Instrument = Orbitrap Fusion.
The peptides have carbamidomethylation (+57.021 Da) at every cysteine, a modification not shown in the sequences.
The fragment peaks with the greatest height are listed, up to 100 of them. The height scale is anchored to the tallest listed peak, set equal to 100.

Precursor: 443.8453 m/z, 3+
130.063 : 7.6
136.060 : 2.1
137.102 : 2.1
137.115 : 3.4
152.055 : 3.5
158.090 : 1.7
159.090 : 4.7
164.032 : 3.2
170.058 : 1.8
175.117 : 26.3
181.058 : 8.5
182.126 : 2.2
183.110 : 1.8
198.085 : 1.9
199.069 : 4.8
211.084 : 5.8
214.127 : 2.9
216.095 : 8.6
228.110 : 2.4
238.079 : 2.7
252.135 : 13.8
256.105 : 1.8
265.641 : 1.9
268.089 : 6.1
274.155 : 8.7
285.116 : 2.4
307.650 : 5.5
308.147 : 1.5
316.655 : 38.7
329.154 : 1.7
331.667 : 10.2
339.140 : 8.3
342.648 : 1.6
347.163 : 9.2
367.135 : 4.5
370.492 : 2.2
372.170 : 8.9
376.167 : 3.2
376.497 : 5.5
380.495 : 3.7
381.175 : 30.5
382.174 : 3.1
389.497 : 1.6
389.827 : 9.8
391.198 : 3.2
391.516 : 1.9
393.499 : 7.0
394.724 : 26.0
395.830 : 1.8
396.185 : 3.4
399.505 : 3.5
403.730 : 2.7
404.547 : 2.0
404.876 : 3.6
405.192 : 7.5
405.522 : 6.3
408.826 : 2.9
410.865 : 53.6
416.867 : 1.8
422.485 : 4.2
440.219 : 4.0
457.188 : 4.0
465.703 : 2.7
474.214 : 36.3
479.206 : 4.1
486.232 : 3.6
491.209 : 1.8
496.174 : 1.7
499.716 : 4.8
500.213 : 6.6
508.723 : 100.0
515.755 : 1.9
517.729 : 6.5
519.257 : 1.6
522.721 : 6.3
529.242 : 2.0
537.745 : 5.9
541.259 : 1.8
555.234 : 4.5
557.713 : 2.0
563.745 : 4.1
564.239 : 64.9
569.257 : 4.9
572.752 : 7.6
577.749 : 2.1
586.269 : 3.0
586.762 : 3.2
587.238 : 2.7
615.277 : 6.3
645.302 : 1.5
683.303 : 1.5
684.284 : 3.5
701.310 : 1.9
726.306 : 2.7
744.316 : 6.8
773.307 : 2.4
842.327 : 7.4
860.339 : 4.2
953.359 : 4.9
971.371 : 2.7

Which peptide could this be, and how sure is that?
SQS[+79.9663]WEERGDR
Conf.: firm, 99%

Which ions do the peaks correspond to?
175.117 y1; 347.163 y3; 252.135 y4(2+); 316.655 y5(2+); 381.175 y6(2+); 474.214 y7(2+); 557.713 y8(2+); 216.095 b2; 158.090 y1-17; 329.154 y3-18; 486.232 y4-17; 615.277 y5-17; 307.650 y5-18(2+); 744.316 y6-17; 372.170 y6-18(2+); 465.703 y7-17(2+); 508.723 y8-98(2+); 572.752 y9-98(2+); 198.085 b2-18; 199.069 b2-17; 285.116 b3-98; 214.127 internal RG; 159.090 Imm-W; 308.147 y5-18(2+) 13C